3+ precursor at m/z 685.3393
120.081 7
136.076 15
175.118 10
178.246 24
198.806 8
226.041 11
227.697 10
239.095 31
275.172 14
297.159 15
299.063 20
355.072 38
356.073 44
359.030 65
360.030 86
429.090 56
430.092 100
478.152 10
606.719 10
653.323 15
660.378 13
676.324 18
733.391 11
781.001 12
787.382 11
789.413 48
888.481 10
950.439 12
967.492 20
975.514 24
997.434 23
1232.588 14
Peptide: VKDTANSAYESVENTAVGAK (prob. 0.90)
Mods: none
Formula: C86H140N24O34
Precursor error: -0.1 ppm
Explained intensity: 14%
Backbone bonds with an ion: 4 of 19
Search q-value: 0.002
Source protein: Plant Late Embryo Abundant (LEA) related (lea-1, H2FLL1)
Protein positions: 95-114
Taxon: Caenorhabditis elegans
Observed mass: 2052.996 Da
Residues whose order the peaks leave open: V1-E10, E13-V17, G18-K20
Fragment annotation:
y(3) +GAK 275.17
y(8) 789.41
y(9) +V 888.48
y(10) +S 975.51
immonium Y 136.08

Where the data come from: Organism: Caenorhabditis elegans. Sample conditions: material: whole body; genotype: wild type; treatment: Escherichia coli OP50 (control); time: 12 h post L4 (young adult); medium: peptone-free medium plates. Enzyme: trypsin. Acquired on Orbitrap Fusion Lumos with HCD.